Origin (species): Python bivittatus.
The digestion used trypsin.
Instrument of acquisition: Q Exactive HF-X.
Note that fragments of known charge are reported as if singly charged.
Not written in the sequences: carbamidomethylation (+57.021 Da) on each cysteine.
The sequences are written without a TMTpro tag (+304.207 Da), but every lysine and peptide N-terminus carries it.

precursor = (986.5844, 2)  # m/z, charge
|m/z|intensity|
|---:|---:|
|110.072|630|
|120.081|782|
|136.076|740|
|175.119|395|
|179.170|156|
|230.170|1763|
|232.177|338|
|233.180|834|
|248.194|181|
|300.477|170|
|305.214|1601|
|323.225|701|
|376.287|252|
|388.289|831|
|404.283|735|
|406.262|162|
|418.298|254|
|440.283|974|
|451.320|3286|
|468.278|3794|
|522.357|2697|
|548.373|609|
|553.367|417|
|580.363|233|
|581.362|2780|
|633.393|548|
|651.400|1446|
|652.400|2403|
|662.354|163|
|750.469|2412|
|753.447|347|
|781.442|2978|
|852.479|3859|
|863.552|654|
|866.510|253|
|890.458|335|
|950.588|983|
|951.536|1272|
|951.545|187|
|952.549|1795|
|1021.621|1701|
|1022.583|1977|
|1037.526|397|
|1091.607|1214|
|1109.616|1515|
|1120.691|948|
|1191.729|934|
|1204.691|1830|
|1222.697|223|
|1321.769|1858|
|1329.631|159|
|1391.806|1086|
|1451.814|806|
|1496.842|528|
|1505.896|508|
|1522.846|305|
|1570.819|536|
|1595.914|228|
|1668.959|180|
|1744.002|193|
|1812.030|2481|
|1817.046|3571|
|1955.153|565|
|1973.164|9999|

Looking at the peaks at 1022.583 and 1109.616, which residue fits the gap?
The gap comes to 87.033. The residue that fits is serine (S), residue mass 87.032.

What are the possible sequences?
#1 YIAEAVASIVEAK (confidence 0.99)

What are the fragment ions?
imm Y = 136.08, whole tag = 305.21, a1 = 440.28, y1 = 451.32, b1 = 468.28, y2 = 522.36, a2 = 553.37, b2 = 581.36, y3-H2O = 633.39, y3 = 651.40, b3 = 652.40, y4 = 750.47, a4 = 753.45, b4 = 781.44, b5 = 852.48, y5 = 863.55, y6 = 950.59, b6 = 951.55, y7 = 1021.62, b7 = 1022.58, b8-H2O = 1091.61, b8 = 1109.62, y8 = 1120.69, y9 = 1191.73, b9-H2O = 1204.69, b9 = 1222.70, b10 = 1321.77, y11 = 1391.81